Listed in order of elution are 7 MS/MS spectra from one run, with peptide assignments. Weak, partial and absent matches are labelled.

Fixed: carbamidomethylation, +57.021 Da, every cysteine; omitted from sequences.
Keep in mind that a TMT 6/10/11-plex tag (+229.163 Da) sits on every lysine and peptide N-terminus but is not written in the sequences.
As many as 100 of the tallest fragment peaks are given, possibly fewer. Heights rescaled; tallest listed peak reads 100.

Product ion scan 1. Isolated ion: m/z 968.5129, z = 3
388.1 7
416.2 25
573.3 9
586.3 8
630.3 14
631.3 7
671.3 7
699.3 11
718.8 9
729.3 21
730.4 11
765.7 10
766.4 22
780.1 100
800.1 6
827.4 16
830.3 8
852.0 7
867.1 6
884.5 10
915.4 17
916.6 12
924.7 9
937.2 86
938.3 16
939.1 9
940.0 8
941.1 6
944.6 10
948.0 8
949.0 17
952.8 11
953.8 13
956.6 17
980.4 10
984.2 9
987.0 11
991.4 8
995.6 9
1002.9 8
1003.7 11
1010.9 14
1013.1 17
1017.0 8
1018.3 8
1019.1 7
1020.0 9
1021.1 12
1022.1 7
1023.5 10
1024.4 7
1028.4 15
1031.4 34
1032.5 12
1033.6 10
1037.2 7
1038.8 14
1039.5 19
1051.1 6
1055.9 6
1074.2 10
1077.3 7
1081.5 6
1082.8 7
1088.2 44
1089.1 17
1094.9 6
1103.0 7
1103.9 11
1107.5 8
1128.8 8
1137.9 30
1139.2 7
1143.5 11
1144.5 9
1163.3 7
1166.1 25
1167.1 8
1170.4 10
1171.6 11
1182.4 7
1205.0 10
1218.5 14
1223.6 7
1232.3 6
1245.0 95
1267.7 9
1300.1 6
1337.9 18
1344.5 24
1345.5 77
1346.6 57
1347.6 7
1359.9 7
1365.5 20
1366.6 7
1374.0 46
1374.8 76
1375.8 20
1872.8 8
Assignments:
mz,ion
780.1,b11++
1245.0,y22++
937.2,y16++
1345.5,y13
1346.6,y13 isotope
1088.2,b17++
1031.4,b8
1137.9,b18++
1166.1,b19++
416.2,b2
729.3,y7
1365.5,b23++
1039.5,y18++
915.4,y9
827.4,b6
1028.4,y10
630.3,y6
1010.9,y17++
916.6,y9 isotope
1032.5,b8 isotope
730.4,y7 isotope
699.3,b5
884.5,b7
1023.5,b16++
573.3,y5
1872.8,y16
586.3,b4
830.3,y22+++
671.3,a5
388.1,a2
1103.0,y19++
852.0,y14++
631.3,y6 isotope
Best hit: GEP(ox)GLQGFP(ox)GKP(ox)GFLGEVGPP(ox)GMR
Confidence: moderate, 65%
Alternatives: GEP(ox)GLQGFP(ox)GKP(ox)GFLGEVGPPGM(ox)R [very weak, 5%]; GEP(ox)GLQGFP(ox)GKP(ox)GFLGEVGP(ox)PGMR [very weak, 5%]; something unlisted [very weak, 25%]
The site of the modification is ambiguous.
Precursor neutral mass: 2902.517 Da

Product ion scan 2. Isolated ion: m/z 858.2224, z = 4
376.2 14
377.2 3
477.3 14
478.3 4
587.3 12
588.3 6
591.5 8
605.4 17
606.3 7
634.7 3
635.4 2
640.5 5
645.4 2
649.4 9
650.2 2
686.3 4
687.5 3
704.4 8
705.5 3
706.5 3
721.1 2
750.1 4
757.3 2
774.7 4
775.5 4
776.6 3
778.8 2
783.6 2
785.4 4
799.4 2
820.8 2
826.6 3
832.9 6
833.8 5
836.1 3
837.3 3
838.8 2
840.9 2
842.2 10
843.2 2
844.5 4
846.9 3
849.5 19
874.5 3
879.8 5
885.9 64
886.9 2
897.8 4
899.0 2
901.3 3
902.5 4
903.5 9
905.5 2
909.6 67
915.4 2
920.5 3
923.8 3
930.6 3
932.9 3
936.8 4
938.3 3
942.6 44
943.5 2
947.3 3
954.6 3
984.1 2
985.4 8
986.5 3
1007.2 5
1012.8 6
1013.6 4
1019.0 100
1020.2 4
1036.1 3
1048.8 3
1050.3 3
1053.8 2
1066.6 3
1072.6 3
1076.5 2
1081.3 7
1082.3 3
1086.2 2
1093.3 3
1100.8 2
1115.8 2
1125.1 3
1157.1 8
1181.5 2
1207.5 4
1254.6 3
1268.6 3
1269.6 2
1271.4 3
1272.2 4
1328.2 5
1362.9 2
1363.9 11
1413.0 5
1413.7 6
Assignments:
mz,ion
605.4,y3
477.3,y2
376.2,y1
587.3,y3-H2O
1363.9,b23++
649.4,y16-H2O+++
903.5,b6-NH3
591.5,b8++
1157.1,b19++
704.4,y4
606.3,y3 isotope
478.3,y2 isotope
902.5,b6-H2O
377.2,y1 isotope
920.5,b6
1125.1,y19++
705.5,y4 isotope
1268.6,b9
1181.5,b8
1269.6,b9 isotope
645.4,b4
Best hit: TSVQFQNFSPTVVHPGDLQ(deam)TQLAVQTK
Confidence: weak, 45%
Alternatives: TSVQFQNFSPTVVHPGDLQTQLAVQTK isolated at M+1 [very weak, 25%]; TSVQFQNFSPTVVHPGDLQTQ(deam)LAVQTK [very weak, 10%]; something unlisted [very weak, 20%]
Precursor neutral mass: 3428.860 Da

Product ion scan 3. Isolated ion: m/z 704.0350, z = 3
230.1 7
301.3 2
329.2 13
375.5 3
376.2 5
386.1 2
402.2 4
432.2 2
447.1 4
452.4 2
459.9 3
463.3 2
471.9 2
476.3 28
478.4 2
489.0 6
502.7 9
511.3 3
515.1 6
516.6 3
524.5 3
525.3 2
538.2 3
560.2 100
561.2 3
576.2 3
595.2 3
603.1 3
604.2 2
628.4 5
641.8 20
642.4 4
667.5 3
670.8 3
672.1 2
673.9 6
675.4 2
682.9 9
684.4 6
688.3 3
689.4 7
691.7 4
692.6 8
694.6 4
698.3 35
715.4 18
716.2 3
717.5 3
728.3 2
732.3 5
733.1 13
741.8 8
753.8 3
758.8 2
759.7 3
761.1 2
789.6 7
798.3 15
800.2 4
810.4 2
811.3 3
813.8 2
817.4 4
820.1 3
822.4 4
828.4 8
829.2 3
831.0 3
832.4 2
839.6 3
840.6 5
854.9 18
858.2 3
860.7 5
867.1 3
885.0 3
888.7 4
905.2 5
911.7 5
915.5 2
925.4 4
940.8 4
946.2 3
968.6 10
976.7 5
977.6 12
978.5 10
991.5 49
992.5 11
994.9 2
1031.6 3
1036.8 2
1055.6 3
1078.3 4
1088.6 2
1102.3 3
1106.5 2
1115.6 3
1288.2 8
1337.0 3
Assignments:
mz,ion
560.2,b7++
991.5,y8
641.8,b8++
854.9,b12++
715.4,y6
798.3,b11++
992.5,y8 isotope
968.6,b14++
502.7,b6++
828.4,y7
628.4,y5
402.2,y3
716.2,y6 isotope
386.1,b1
1106.5,y9
Best hit: RMPCTEDYLSLILNR
Confidence: very strong, 99%
Precursor error: -3.9 ppm | Share of listed intensity explained: 41% | Precursor neutral mass: 2109.083 Da

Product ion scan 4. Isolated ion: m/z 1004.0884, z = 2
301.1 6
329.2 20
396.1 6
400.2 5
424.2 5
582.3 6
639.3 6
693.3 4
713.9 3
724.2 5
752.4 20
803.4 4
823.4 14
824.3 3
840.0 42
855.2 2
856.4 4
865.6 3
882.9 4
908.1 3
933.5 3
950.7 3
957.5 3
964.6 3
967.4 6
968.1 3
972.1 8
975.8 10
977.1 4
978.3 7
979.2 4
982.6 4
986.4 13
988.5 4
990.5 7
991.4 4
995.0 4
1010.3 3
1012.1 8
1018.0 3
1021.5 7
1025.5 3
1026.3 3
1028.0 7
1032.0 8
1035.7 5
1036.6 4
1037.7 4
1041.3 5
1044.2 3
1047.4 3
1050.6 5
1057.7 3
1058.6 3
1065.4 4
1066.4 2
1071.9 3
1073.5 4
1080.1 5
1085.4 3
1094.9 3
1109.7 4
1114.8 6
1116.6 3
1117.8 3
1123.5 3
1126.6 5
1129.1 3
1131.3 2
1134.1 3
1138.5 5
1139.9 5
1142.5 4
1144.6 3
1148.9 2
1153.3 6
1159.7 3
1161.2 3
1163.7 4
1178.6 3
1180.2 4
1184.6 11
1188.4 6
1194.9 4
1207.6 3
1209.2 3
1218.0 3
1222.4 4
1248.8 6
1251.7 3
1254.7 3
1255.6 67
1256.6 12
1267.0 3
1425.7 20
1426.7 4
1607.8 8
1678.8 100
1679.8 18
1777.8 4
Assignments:
mz,ion
1678.8,y18
1255.6,y13
840.0,y18++
329.2,b1
1425.7,y15
752.4,b6
1679.8,y18 isotope
823.4,y9
986.4,y10
1256.6,y13 isotope
1184.6,b10
1607.8,b15
1021.5,b9
639.3,b5
301.1,a1
582.3,b4
400.2,y4
1142.5,y12
1426.7,y15 isotope
824.3,y9 isotope
Best hit: VPGVGLP(ox)GVYPGGVLPGAR
Confidence: strong, 90%
Precursor error: +5.3 ppm | Share of listed intensity explained: 54% | Precursor neutral mass: 2006.162 Da

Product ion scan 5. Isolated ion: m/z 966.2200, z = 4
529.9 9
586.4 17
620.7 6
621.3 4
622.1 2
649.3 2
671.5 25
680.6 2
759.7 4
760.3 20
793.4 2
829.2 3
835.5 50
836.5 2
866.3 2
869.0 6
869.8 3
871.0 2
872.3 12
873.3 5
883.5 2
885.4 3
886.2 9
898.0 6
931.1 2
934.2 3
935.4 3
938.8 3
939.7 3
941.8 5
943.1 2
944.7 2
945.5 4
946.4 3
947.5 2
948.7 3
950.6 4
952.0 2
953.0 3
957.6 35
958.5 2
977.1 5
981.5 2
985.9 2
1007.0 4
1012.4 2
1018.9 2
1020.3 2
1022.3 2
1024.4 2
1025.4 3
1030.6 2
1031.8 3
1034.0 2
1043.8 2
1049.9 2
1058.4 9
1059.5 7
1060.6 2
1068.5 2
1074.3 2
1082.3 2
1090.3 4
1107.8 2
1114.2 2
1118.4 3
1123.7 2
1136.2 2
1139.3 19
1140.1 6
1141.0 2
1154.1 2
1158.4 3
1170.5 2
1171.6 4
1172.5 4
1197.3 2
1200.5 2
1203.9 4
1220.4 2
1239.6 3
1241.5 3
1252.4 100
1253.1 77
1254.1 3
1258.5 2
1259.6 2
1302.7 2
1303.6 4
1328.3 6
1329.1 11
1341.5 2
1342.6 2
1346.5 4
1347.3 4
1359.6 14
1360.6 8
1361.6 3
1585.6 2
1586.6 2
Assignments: none
Best hit: none found
Precursor neutral mass: 3860.851 Da

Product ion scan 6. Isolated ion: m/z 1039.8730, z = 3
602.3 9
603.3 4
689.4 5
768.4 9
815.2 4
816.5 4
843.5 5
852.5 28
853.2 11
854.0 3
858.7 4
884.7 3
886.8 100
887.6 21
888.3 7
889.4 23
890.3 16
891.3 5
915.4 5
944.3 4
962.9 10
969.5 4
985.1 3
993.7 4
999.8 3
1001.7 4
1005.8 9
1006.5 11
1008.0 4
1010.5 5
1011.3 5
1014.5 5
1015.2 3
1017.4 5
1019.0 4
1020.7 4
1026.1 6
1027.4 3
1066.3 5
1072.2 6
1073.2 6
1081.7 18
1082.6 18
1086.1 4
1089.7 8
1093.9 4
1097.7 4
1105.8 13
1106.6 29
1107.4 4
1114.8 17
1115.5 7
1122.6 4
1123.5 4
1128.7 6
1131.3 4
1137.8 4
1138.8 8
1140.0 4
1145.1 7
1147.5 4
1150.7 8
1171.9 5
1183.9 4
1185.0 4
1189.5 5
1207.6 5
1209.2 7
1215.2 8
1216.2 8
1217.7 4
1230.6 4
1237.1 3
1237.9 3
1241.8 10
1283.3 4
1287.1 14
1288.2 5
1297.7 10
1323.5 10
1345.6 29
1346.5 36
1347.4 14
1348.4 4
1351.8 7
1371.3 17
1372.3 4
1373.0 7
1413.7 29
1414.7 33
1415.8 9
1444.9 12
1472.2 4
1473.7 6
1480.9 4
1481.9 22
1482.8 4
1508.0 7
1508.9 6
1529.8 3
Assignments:
mz,ion
886.8,y15++
1414.7,y12
1345.6,b9
852.5,b12++
889.4,b5
1371.3,y23++
890.3,b5 isotope
1006.5,b15-NH3++ or b15-H2O++
1297.7,y22++
1323.5,b20++
1241.8,b19++
1415.8,y12 isotope
1216.2,y21++
1089.7,y9
1017.4,b6
1230.6,b8
1529.8,y13
Best hit: FFYSDQNVDSRDPVQ(deam)LNLLYVQAR
Confidence: weak, 40%
Alternatives: FFYSDQNVDSRDPVQLNLLYVQAR isolated at M+1 [very weak, 30%]; FFYSDQNVDSRDPVQLN(deam)LLYVQAR [very weak, 10%]; something unlisted [very weak, 20%]
Precursor neutral mass: 3116.597 Da

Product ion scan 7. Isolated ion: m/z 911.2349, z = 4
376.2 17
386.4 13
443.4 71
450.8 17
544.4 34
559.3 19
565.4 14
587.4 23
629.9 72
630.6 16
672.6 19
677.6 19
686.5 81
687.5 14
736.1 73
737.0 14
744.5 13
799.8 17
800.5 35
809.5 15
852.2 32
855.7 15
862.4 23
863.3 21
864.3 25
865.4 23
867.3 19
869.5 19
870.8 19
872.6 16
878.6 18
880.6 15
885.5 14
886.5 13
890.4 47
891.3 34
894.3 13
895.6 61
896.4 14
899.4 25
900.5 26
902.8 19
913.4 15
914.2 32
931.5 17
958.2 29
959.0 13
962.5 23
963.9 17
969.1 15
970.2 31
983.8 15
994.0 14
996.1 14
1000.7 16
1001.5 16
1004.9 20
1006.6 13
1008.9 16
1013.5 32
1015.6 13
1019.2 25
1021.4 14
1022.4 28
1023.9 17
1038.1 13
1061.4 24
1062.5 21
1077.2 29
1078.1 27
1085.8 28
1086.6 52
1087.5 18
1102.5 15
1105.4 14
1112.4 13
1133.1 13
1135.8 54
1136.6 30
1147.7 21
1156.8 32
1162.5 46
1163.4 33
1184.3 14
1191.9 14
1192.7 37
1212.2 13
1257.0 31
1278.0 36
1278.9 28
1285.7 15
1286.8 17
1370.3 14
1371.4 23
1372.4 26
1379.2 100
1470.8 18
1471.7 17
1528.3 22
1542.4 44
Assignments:
mz,ion
1379.2,b21++
686.5,b8++
736.1,b9++
629.9,b7++
443.4,y7++
1086.6,y19++
1542.4,b24++
1192.7,y21++
1278.0,b19++
544.4,y9++
852.2,y15++
1013.5,b14++
970.2,b13++
1257.0,y22++
1022.4,y18++
900.5,b4
864.3,b11++
587.4,b1
1528.3,y27++
559.3,y4
1470.8,b9
1471.7,b9 isotope
450.8,b4++
565.4,b6++
885.5,y7
386.4,b3++ or y6++
Best hit: KPSETQELVQQVLSLATQ(deam)DSDNPDLRDR
Confidence: weak, 50%
Alternatives: KPSETQELVQ(deam)QVLSLATQDSDNPDLRDR [very weak, 15%]; KPSETQELVQQ(deam)VLSLATQDSDNPDLRDR [very weak, 15%]; KPSETQELVQQVLSLATQDSDNPDLRDR isolated at M+1 [very weak, 10%]
Precursor neutral mass: 3640.910 Da

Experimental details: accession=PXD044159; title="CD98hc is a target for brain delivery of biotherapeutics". Species sampled: Homo sapiens. Protease used: trypsin. The peptide ions were fragmented by CID; the mass spectrometer was Orbitrap Fusion. Fragment tolerance: 0.5 m/z.